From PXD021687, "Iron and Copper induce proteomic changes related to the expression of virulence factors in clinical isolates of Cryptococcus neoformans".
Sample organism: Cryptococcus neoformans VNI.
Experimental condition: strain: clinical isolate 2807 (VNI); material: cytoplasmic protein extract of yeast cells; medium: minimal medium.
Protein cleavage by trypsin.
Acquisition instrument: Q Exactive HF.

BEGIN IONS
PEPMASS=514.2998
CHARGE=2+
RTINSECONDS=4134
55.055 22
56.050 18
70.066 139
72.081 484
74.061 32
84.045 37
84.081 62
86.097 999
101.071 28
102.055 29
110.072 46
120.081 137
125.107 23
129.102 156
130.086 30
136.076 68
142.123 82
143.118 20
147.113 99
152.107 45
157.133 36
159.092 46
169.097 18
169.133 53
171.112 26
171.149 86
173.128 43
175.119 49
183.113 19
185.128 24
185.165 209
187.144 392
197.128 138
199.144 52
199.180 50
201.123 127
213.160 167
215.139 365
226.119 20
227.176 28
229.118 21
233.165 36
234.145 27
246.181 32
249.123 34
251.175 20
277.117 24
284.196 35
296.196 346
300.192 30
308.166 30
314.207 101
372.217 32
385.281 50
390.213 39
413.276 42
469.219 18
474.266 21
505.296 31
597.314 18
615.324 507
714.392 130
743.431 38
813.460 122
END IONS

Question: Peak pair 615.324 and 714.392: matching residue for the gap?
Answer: That is a gap of 99.068, so it matches valine (V) (residue mass 99.068).

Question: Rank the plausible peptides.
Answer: LTVVPQGWK (99%)

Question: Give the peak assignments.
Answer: 147.113 is y1, 390.213 is y3, 615.324 is y5, 308.166 is y5++, 714.392 is y6, 813.460 is y7, 215.139 is b2, 314.207 is b3, 413.276 is b4, 129.102 is y1-H2O, 130.086 is y1-NH3, 197.128 is b2-H2O, 296.196 is b3-H2O, 187.144 is a2, 385.281 is a4, 505.296 is parent-H2O++, 171.149 is int(VV-CO), 173.128 is int(TV-CO), 183.113 is int(TV-H2O), 199.144 is int(VV), 201.123 is int(TV), 226.119 is int(PQ), 300.192 is int(TVV), 469.219 is int(PQGW), 70.066 is imm P, 72.081 is imm V, 74.061 is imm T, 84.045 is imm Q-NH3, 84.081 is imm K-NH3, 86.097 is imm L/I, 101.071 is imm Q, 159.092 is imm W